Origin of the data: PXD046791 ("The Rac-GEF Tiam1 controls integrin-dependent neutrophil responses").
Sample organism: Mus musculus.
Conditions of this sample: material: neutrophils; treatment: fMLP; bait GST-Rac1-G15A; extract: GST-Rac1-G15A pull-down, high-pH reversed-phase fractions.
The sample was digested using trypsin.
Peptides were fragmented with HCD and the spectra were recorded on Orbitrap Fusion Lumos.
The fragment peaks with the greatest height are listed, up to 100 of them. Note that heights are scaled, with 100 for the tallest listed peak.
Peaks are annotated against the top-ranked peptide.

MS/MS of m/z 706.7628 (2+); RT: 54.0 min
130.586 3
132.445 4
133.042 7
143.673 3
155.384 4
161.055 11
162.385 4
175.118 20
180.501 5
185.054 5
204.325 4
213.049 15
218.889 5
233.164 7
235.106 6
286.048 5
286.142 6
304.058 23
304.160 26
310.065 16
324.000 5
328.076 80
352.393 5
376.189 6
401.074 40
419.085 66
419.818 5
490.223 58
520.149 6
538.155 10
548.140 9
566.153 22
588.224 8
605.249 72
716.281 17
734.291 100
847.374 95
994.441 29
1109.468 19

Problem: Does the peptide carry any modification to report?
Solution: Yes. Mods: formylation on the N-terminus and carbamidomethylation on C2.

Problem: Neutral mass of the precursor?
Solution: 1411.511 Da, obtained as 2 × (m/z − 1.00728).

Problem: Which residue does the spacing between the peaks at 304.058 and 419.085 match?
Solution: Observed 115.027, residue mass 115.027, matched to aspartate (D).

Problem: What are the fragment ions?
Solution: y1 175.118, y2 304.160, y4 490.223, y5 605.249, y6 734.291, y7 847.374, y8 994.441, y9 1109.468, b2 304.058, b3 419.085, b4 566.153, y5-NH3 588.224, y6-H2O 716.281, b2-H2O 286.048, b3-H2O 401.074, b4-H2O 548.140, a4 538.155, immonium C(cam) 133.042

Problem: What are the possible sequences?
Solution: (+27.99)-DC(+57.02)DFLEDGEER [0.90]

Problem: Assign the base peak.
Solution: m/z 734.291 is due to y6, that is, the last 6 residues (EDGEER), charge 1+.

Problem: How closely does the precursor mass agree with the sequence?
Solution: Calculated m/z 706.7672 implies an error of -6.2 ppm.

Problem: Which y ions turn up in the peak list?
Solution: y1, y2, y4, y5, y6, y7, y8 and y9.

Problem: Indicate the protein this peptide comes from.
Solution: Neutrophilic granule protein (Ngp, O08692), residues 86 to 96.